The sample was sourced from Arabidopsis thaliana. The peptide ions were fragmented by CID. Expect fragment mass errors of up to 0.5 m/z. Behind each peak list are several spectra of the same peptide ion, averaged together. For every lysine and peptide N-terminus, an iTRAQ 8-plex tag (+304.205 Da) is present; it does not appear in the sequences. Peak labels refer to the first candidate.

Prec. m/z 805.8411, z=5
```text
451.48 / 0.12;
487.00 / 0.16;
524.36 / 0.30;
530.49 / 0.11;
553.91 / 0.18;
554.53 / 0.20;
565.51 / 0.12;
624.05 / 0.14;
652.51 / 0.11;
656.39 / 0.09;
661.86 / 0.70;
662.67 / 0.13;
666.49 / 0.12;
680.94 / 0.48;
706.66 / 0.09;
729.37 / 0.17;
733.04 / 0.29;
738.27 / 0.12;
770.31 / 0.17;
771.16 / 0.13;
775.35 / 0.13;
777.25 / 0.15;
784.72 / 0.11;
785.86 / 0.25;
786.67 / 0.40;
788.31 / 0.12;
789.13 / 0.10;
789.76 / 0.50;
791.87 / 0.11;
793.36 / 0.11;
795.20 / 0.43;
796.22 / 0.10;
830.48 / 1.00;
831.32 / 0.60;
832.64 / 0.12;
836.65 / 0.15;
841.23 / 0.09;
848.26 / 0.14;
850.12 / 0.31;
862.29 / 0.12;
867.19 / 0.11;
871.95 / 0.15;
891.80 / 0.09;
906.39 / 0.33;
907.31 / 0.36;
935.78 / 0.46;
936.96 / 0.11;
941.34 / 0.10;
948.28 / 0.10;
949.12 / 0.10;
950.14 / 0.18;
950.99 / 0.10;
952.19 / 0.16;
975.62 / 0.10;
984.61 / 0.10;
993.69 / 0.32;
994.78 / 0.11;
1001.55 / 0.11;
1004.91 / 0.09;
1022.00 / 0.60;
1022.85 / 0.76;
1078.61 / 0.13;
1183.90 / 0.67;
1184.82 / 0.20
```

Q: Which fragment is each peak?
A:
451.48	y1
565.51	y3
666.49	y4
850.12	y14++
950.14	y16++
993.69	y17++
1022.00	y18++
1078.61	y19++
1183.90	y21++
775.35	b4
975.62	b6
652.51	b9++
795.20	b12++
830.48	b13++
935.78	b15++

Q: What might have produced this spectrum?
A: NRAEEAAEQATLAPLIGSSIQSATGVVYNITGGK, probability 0.99

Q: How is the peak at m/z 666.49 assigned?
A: m/z 666.49 represents y4, namely the last 4 residues (TGGK), charge 1+.

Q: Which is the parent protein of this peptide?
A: Cell division protein FtsZ homolog 1, chloroplastic (FTSZ1, Q42545), residues 297 to 330.

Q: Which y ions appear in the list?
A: y1, y3, y4, y14, y16, y17, y18, y19 and y21.